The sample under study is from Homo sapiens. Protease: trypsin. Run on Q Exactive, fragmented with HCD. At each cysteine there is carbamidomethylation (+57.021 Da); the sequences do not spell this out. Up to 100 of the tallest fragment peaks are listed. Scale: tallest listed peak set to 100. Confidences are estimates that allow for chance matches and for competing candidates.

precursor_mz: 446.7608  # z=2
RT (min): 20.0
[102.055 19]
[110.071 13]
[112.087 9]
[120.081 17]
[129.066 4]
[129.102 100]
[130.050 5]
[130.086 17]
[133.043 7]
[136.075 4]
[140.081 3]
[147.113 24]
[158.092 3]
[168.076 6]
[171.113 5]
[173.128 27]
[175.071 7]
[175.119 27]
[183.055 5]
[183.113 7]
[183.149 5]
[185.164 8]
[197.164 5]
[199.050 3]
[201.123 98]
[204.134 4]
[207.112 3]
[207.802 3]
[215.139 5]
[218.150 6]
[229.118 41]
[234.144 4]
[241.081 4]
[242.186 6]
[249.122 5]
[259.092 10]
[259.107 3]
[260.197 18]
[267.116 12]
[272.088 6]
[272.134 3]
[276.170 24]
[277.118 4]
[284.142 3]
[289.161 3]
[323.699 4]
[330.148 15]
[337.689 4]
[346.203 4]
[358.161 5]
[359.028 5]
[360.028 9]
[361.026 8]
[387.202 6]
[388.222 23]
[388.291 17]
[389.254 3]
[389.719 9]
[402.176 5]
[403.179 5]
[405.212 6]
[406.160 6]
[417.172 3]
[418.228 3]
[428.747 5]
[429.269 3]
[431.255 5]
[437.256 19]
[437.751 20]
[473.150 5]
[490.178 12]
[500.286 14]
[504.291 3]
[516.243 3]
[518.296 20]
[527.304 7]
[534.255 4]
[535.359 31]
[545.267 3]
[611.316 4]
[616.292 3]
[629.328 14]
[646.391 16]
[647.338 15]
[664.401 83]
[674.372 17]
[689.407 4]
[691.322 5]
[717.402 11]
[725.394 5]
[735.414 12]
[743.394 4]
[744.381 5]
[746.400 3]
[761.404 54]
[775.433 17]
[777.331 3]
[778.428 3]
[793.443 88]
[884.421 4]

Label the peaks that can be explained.
147.11 (y1 +K) | 260.20 (y2 +L) | 388.29 (y3 +K) | 535.36 (y4 +F) | 664.40 (y5 +E) | 793.44 (y6 +E) | 229.12 (b2 +VE) | 358.16 (b3 +E) | 746.40 (b6 +FKL) | 129.10 (y1-H2O) | 130.09 (y1-NH3) | 242.19 (y2-H2O) | 646.39 (y5-H2O) | 323.70 (y5-H2O++) | 775.43 (y6-H2O) | 388.22 (y6-H2O++) | 616.29 (b5-NH3) | 201.12 (a2) | 437.75 (parent-H2O++) | 241.08 (internal EE-H2O) | 249.12 (internal EF-CO) | 259.09 (internal EE) | 259.11 (internal EF-H2O) | 276.17 (internal FK) | 277.12 (internal EF) | 387.20 (internal EFK-H2O) | 389.25 (internal FKL) | 405.21 (internal EFK) | 406.16 (internal EEF) | 518.30 (internal EFKL) | 534.26 (internal EEFK) | 102.06 (imm. E) | 120.08 (imm. F)

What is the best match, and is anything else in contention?
* VEEFKLK - confident